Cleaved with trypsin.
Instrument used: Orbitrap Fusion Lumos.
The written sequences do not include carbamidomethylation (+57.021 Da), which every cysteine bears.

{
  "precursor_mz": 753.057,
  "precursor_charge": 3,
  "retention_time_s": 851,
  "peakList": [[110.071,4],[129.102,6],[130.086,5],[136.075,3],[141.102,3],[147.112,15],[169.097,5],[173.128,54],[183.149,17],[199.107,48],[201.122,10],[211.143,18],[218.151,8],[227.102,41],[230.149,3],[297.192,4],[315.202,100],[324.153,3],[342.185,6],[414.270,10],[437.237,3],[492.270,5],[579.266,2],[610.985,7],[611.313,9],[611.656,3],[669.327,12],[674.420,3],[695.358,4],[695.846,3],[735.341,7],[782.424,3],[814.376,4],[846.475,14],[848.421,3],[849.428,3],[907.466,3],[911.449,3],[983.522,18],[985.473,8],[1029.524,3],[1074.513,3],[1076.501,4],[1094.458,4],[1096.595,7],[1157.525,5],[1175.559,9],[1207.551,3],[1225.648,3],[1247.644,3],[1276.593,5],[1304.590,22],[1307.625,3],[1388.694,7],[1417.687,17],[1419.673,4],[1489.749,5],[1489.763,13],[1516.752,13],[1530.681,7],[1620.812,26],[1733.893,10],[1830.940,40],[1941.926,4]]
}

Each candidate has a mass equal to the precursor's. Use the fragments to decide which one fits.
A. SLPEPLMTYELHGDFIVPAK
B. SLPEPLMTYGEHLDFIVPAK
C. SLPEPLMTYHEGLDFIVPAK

SLPEPLMTYELHGDFIVPAK, option A. Matches (b and y ions) = 16 for A, 12 for B and 12 for C.

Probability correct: 99%
Annotation:
immonium H	110.071
y1-18	129.102
y1-17	130.086
immonium Y	136.075
internal PA-28	141.102
y1	147.112
internal PA	169.097
a2	173.128
internal LP-28	183.149
internal PE-28	199.107
b2	201.122
internal LP	211.143
y2	218.151
internal PE	227.102
y3-18	297.192
y3	315.202
internal PEP	324.153
internal PLM	342.185
y4	414.270
internal LPEP	437.237
y9(2+)	492.270
internal PEPLMT	669.327
y6	674.420
y8	846.475
y16-17(2+)	907.466
y9	983.522
y10	1096.595
y11	1225.648
y12	1388.694
y13	1489.763
y14	1620.812
y15	1733.893
y16	1830.940